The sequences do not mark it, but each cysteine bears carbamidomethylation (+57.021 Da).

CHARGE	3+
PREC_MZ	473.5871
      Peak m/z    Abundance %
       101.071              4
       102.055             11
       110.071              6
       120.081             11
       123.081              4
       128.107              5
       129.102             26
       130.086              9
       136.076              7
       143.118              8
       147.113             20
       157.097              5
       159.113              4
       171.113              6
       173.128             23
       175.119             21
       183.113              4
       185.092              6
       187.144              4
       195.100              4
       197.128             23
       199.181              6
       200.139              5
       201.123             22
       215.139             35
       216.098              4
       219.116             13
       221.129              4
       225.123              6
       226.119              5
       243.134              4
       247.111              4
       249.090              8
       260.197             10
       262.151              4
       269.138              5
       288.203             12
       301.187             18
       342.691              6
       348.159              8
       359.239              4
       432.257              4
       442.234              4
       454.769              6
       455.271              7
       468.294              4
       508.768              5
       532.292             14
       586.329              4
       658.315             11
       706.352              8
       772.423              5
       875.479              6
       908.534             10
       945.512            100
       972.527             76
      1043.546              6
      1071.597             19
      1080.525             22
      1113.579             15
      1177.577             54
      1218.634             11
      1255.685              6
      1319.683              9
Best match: VTM[Oxidation]VPTNKPM[Oxidation]IR
Confidence: near certain, 99%
Elemental formula: C60H107N17O18S2
Calculated monoisotopic mass: 1417.7421 Da
Precursor mass error: -1.9 ppm
Share of listed intensity explained: 31%
Bonds covered: 8 of 11
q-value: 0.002
Neutral mass: 1417.739 Da
Order taken from the database: T6-K8, P9-M10
Matched peaks: a2 = 173.128, y1 = 175.119, b2-H2O = 183.113, b2 = 201.123, y2 = 288.203, b3 = 348.159, y4-CH4SO = 468.294, y4 = 532.292, y7 = 875.479, y8-CH4SO = 908.534, y8 = 972.527, y9 = 1071.597, y10 = 1218.634, y11-CH4SO = 1255.685, y11 = 1319.683

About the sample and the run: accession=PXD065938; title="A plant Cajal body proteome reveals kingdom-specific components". Sample: Nicotiana benthamiana. Sample details: material: leaf nuclear fractions and isolated Cajal bodies; extract: fluorescence-activated sorted nuclei and particles, crosslink reversed; method: label-free, Orbitrap Exploris 480, top20 HCD; pooled peak list. Cleavage enzyme: trypsin. Processing: isotope clusters collapsed and converted to charge 1; other peaks left as measured.